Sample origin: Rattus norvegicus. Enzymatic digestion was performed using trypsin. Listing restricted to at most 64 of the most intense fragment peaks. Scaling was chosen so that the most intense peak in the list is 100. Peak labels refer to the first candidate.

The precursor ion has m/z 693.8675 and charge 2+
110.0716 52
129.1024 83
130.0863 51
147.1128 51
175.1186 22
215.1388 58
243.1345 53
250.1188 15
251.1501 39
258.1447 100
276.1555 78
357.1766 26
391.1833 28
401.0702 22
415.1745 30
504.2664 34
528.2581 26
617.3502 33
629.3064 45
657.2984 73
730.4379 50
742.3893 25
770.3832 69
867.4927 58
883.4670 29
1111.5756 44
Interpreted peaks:
147.1128 → y1
276.1555 → y2
391.1833 → y3
504.2664 → y4
617.3502 → y5
730.4379 → y6
867.4927 → y7
243.1345 → b2
357.1766 → b3
657.2984 → b5
770.3832 → b6
883.4670 → b7
1111.5756 → b9
129.1024 → y1-18
130.0863 → y1-17
258.1447 → y2-18
215.1388 → a2
629.3064 → a5
742.3893 → a6
251.1501 → int HL
415.1745 → int NYH
528.2581 → int NYHL
110.0716 → imm(H)
Interpretation: LENYHLILDEK (99%)
Formula: C63H99N15O20
Explained intensity: 95%
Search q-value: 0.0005
Peptide ends: one end was not made by the enzyme
Residues whose order the peaks leave open: L1-E2